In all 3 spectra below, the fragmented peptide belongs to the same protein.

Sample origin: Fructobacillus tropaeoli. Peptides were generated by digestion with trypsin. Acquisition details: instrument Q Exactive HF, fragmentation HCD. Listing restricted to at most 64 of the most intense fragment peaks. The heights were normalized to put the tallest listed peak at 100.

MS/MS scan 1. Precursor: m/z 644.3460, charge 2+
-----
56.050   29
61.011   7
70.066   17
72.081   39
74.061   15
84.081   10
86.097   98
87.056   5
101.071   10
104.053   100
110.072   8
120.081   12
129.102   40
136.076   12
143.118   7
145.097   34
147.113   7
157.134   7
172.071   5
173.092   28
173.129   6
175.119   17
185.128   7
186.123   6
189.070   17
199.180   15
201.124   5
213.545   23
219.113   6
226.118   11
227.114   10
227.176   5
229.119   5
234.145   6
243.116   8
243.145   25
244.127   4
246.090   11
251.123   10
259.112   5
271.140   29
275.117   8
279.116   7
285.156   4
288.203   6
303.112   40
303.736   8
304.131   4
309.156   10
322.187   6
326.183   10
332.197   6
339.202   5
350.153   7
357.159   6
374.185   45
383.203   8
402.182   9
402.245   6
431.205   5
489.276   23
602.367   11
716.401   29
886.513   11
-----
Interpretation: MGGGVGINLSNLR - 0.99
Peak identities: 175.119 is y1, 288.203 is y2, 402.245 is y3, 489.276 is y4, 602.367 is y5, 716.401 is y6, 886.513 is y8, 189.070 is b2, 246.090 is b3, 303.112 is b4, 402.182 is b5, 275.117 is a4, 374.185 is a5, 172.071 is internal GGG, 173.129 is internal LS-CO, 201.124 is internal LS, 271.140 is internal GGGV, 285.156 is internal GIN, 72.081 is immonium V, 86.097 is immonium L/I, 87.056 is immonium N, 104.053 is immonium M

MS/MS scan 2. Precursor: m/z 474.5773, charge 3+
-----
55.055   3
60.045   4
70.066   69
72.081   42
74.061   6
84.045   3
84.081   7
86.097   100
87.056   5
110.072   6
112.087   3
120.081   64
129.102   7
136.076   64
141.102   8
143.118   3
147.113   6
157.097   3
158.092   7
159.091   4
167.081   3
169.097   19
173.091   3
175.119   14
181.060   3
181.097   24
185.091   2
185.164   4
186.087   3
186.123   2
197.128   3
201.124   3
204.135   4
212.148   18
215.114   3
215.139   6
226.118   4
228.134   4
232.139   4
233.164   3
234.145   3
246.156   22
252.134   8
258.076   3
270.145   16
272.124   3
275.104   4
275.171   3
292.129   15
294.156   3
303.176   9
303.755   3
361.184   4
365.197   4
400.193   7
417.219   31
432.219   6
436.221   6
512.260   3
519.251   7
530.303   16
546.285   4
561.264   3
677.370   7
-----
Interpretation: YQPATPSFLNAGR - 0.99
Peak identities: 175.119 is y1, 232.139 is y2, 303.176 is y3, 417.219 is y4, 530.303 is y5, 677.370 is y6, 292.129 is b2, 561.264 is b5, 158.092 is y1-NH3, 215.114 is y2-NH3, 400.193 is y4-NH3, 275.104 is b2-NH3, 361.184 is a3, 141.102 is internal PA-CO, 157.097 is internal PS-CO, 167.081 is internal PS-H2O, 169.097 is internal PA, 173.091 is internal AT, 185.091 is internal PS, 186.087 is internal NA, 226.118 is internal QP, 228.134 is internal LN, 252.134 is internal PAT-H2O, 270.145 is internal PAT, 60.045 is immonium S, 70.066 is immonium P, 74.061 is immonium T, 84.045 is immonium Q-NH3, 86.097 is immonium L/I, 87.056 is immonium N, 112.087 is immonium R-NH3, 120.081 is immonium F, 136.076 is immonium Y

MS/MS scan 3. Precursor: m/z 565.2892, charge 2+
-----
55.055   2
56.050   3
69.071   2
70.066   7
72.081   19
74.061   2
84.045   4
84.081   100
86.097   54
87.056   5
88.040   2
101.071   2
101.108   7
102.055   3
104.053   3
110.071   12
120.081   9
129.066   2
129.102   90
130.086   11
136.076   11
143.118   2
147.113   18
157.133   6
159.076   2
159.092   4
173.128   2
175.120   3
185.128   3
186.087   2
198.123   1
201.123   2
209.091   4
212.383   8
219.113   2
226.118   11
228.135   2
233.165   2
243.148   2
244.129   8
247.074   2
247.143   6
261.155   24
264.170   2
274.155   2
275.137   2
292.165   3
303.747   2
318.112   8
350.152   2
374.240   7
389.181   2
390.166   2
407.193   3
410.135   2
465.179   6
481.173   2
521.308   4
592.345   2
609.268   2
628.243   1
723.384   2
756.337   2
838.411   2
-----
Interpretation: KYDMAFINK - 0.99
Peak identities: 147.113 is y1, 261.155 is y2, 374.240 is y3, 521.308 is y4, 592.345 is y5, 723.384 is y6, 838.411 is y7, 292.165 is b2, 407.193 is b3, 609.268 is b5, 756.337 is b6, 129.102 is y1-H2O, 130.086 is y1-NH3, 244.129 is y2-NH3, 274.155 is b2-H2O, 275.137 is b2-NH3, 389.181 is b3-H2O, 390.166 is b3-NH3, 101.108 is a1, 264.170 is a2, 318.112 is internal DMA, 350.152 is internal MAF, 410.135 is internal YDM, 465.179 is internal DMAF, 481.173 is internal YDMA, 84.081 is immonium K-NH3, 86.097 is immonium L/I, 87.056 is immonium N, 88.040 is immonium D, 104.053 is immonium M, 120.081 is immonium F, 136.076 is immonium Y

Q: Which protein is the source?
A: Ribonucleoside-diphosphate reductase (FTRO_0060910, A0A3F3H4H7).

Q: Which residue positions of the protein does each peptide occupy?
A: KYDMAFINK (75-83), YQPATPSFLNAGR (153-165), MGGGVGINLSNLR (199-211).

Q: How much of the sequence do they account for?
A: The peptides include 35 of the 723 residues of the protein (5%).